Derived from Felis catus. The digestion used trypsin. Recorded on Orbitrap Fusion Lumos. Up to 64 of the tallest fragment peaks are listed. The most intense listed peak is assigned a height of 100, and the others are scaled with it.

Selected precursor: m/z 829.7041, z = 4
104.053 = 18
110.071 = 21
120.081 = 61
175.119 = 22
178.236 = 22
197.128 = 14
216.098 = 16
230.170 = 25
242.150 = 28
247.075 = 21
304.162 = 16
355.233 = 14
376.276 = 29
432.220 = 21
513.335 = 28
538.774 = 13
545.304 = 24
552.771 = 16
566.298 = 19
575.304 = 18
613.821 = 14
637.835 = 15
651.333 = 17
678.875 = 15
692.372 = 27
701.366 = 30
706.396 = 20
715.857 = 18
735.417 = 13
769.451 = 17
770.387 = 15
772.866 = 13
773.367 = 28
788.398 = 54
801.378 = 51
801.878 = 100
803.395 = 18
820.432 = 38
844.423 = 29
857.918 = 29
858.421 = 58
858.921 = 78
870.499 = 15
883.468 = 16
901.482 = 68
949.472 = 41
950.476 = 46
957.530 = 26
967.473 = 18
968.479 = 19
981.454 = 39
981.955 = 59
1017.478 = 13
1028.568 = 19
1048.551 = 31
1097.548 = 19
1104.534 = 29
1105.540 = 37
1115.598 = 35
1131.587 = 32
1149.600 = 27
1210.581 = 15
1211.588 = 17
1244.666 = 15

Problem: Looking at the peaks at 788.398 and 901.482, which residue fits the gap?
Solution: Here the gap is 113.084, a match for leucine or isoleucine (L/I) with its residue mass of 113.084.

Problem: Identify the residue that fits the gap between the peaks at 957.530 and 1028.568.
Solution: The two peaks differ by 71.038; this matches alanine (A), residue mass 71.037.

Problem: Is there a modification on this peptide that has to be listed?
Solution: Yes, record a TMT 6/10/11-plex tag on the N-terminus and a TMT 6/10/11-plex tag on K26.

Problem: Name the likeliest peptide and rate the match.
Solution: [+229.1629]-NLEDSLFTLQSQLQLLQSASTGAQHK[+229.1629]
Reliability: confident
Alternatives: none

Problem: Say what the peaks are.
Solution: imm(H) at 110.071; imm(F) at 120.081; cleaved tag at 230.170; internal-LQL at 355.233; y1 at 376.276; y2 at 513.335; y10-NH3 2+ at 613.821; y11 2+ at 678.875; b4 at 701.366; y12 2+ at 735.417; y5 at 769.451; b5-H2O at 770.387; b5 at 788.398; y6 at 870.499; b6-H2O at 883.468; b6 at 901.482; y7 at 957.530; y8 at 1028.568; b7 at 1048.551; y9 at 1115.598; b8-H2O at 1131.587; b8 at 1149.600; b9-H2O at 1244.666

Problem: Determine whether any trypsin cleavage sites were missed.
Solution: There are none.

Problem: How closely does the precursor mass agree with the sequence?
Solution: Calculation gives m/z 829.7042, hence an error of -0.1 ppm.

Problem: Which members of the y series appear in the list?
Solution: y1, y2, y5, y6, y7, y8, y9, y11 and y12.

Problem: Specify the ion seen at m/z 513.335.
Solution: Peak m/z 513.335 -> y2: the last 2 residues (HK), charge 1+.